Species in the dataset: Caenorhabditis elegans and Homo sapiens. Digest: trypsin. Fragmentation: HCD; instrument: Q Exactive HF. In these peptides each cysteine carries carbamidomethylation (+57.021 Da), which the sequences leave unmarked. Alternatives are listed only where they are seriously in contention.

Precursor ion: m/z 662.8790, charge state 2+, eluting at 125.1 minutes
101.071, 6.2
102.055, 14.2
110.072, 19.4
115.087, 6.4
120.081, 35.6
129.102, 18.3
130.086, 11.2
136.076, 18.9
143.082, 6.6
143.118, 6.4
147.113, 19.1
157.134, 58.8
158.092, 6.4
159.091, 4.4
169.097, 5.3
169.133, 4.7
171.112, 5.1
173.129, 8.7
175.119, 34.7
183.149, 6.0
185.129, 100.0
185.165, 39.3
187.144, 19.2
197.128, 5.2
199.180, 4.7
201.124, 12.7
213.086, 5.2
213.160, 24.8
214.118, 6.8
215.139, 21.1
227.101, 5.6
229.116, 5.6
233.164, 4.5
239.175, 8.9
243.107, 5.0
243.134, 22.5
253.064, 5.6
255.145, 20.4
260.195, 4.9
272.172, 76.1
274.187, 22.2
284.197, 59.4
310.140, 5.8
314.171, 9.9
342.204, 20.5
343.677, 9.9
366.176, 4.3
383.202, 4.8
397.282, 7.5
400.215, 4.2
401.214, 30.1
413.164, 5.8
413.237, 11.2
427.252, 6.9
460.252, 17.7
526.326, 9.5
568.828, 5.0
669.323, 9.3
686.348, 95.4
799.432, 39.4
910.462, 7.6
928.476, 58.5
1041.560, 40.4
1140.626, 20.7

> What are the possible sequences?
AIVIELPEGEVR [confident, 99%]

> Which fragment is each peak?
[(175.119, "y1 +R"), (274.187, "y2 +V"), (460.252, "y4 +GE"), (686.348, "y6 +PE"), (343.677, "y6(2+)"), (799.432, "y7 +L"), (400.215, "y7(2+)"), (928.476, "y8 +E"), (1041.560, "y9 +I"), (1140.626, "y10 +V"), (185.129, "b2 +AI"), (284.197, "b3 +V"), (397.282, "b4 +I"), (526.326, "b5 +E"), (158.092, "y1-NH3"), (669.323, "y6-NH3"), (910.462, "y8-H2O"), (157.134, "a2"), (185.165, "internal-IV-CO"), (201.124, "internal-EV-CO"), (213.160, "internal-IV"), (215.139, "internal-IE-CO"), (227.101, "internal-PE"), (229.116, "internal-EV"), (243.134, "internal-IE"), (342.204, "internal-VIE"), (102.055, "Imm-E")]

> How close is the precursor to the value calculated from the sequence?
m/z calculated: 662.8772. Resulting error: +2.7 ppm.

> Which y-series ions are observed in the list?
y1, y2, y4, y6, y7, y8, y9 and y10.